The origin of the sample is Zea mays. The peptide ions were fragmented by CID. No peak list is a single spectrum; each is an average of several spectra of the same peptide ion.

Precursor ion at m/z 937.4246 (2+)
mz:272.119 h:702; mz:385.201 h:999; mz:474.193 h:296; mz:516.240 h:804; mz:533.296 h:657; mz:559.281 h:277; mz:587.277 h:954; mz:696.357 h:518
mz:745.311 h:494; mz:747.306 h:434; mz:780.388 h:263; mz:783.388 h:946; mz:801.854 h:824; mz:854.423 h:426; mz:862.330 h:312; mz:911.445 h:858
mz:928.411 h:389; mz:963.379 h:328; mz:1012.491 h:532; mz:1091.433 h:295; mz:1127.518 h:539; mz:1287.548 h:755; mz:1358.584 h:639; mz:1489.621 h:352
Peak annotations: {"y5": 533.296, "y6 +Y": 696.357, "y7 +S": 783.388, "y8 +A": 854.423, "y9 +G": 911.445, "y10 +T": 1012.491, "y11 +D": 1127.518, "y12 +C[Carbamidomethyl]": 1287.548, "y13 +A": 1358.584, "y14 +M": 1489.621, "y14 2+": 745.311, "y15 2+ +I": 801.854, "b3 +DGV": 272.119, "b4 +I": 385.201, "b5 +M": 516.240, "b6 +A": 587.277, "b7 +C[Carbamidomethyl]": 747.306, "b8 +D": 862.330, "b9 +T": 963.379, "b11 +GA": 1091.433, "a6": 559.281, "prec-H2O 2+": 928.411}
Peptide call: DGVIMAC[Carbamidomethyl]DTGASYGSTLR
Assignment confidence: 99%
Modifications: carbamidomethylation on C7
Chemical formula: C76H124N22O29S2
Monoisotopic mass: 1872.8346 Da
Intensity explained: 96%
Bonds covered: 11 of 17